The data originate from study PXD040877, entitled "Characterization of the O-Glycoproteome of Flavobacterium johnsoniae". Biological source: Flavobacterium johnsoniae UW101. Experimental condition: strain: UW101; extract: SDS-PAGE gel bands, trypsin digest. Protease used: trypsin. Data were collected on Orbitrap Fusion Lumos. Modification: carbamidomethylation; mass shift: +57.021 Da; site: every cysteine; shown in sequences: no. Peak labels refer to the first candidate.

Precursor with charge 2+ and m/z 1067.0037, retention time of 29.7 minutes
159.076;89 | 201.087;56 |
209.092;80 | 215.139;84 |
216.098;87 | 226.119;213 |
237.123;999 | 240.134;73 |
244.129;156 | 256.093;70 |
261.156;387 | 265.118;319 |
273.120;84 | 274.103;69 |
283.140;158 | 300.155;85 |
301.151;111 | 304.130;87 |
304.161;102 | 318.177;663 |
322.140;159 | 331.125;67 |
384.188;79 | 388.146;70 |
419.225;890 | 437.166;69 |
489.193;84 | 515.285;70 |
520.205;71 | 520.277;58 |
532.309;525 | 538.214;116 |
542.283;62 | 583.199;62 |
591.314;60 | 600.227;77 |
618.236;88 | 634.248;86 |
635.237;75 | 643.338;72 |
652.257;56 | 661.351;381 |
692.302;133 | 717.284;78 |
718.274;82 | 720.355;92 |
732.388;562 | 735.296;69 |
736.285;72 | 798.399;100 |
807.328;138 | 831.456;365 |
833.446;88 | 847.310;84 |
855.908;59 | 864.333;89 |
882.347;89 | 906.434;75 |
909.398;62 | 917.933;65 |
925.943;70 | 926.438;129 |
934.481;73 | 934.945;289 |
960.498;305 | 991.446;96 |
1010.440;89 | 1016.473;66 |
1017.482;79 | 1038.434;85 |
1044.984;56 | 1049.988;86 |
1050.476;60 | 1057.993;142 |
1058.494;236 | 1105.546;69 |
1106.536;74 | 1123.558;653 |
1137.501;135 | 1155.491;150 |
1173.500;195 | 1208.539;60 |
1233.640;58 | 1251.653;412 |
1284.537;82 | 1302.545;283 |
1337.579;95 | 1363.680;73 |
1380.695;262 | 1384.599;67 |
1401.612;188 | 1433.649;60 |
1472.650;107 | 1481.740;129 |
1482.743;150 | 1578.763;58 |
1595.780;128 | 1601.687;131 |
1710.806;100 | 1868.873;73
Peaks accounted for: 261.156 y2, 318.177 y3, 419.225 y4, 532.309 y5, 661.351 y6, 732.388 y7, 831.456 y8, 960.498 y9, 1123.558 y10, 1251.653 y11, 1380.695 y12, 1481.740 y13, 1595.780 y14, 798.399 y14++, 1710.806 y15, 855.908 y15++, 906.434 y16++, 1868.873 y17, 934.945 y17++, 1016.473 y18++, 265.118 b2, 322.140 b3, 538.214 b5, 652.257 b6, 882.347 b8, 1010.440 b9, 1173.500 b10, 1302.545 b11, 1401.612 b12, 1472.650 b13, 1601.687 b14, 244.129 y2-NH3, 301.151 y3-NH3, 515.285 y5-NH3, 643.338 y6-H2O, 1105.546 y10-H2O, 1106.536 y10-NH3, 1233.640 y11-H2O, 1363.680 y12-NH3, 1578.763 y14-NH3, 925.943 y17-H2O++, 926.438 y17-NH3++, 304.130 b3-H2O, 520.205 b5-H2O, 634.248 b6-H2O, 635.237 b6-NH3, 735.296 b7-H2O, 736.285 b7-NH3, 864.333 b8-H2O, 1155.491 b10-H2O, 1284.537 b11-H2O, 1384.599 b12-NH3, 692.302 b12-H2O++, 237.123 a2, 1057.993 precursor-H2O++, 1058.494 precursor-NH3++, 159.076 int. GT, 201.087 int. AE, 215.139 int. LT, 216.098 int. NT, 256.093 int. GTN(+0.98)-H2O, 273.120 int. TGN, 274.103 int. GTN(+0.98), 300.155 int. EVA, 331.125 int. TN(+0.98)N, 388.146 int. GTN(+0.98)N, 437.166 int. YGTN(+0.98), 520.277 int. KYEV, 1482.743 y13 isotope
Likeliest peptide: TYGTN(+0.98)NTEKYEVAELTGNK 99%
Chemical formula: C91H141N23O36 | Precursor mass error: +0.9 ppm | Explained intensity: 82% | Backbone bonds with an ion: 17 of 18 | From protein: Hypothetical lipoprotein (Fjoh_1606, A5FJI1) | Precursor neutral mass: 2131.993 Da | Order not shown by the fragments: N18-K19